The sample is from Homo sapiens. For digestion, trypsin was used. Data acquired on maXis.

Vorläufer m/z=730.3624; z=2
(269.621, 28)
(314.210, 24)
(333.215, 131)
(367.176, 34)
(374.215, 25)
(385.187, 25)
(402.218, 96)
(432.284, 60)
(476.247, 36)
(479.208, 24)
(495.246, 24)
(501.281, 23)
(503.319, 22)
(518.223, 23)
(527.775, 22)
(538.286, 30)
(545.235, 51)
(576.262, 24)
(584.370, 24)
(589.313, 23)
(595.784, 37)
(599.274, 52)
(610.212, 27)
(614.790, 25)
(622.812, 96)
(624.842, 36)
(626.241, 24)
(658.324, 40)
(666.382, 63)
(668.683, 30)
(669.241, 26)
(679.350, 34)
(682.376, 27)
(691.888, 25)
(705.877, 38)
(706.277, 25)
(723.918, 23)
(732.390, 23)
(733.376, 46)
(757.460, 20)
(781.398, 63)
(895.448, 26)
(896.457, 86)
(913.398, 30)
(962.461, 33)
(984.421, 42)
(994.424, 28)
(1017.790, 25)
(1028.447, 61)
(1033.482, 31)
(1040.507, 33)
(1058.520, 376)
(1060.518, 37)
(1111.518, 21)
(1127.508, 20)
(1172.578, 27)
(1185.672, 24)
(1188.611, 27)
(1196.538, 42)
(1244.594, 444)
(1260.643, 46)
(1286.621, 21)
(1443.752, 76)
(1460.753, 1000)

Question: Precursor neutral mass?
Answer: Neutral mass = 2 × (m/z − 1.00728) = 1458.710 Da.

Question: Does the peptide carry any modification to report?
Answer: No.

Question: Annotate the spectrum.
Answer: y3 +SVK 333.215; y4 +V 432.284; y5 +A 503.319; y6 +Y 666.382; y7 +D 781.398; y8 +N 895.448; y9 +Y 1058.520; y10 +W 1244.594; y10^2 622.812; b3 +SKW 402.218; b7^2 479.208; b8 +A 1028.447; b9 +V 1127.508; y9-H2O 1040.507; b3-NH3 385.187; b10-H2O 1196.538; b10-NH3^2 599.274; a3 374.215

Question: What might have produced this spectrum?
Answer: SKWYNDYAVSVK (99%)

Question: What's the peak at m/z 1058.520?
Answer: m/z 1058.520 is identified as y9, representing the last 9 residues (YNDYAVSVK), charge 1+.

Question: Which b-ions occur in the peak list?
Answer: b3, b7, b8 and b9.

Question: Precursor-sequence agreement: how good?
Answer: Computed m/z 730.3644, giving -2.8 ppm error.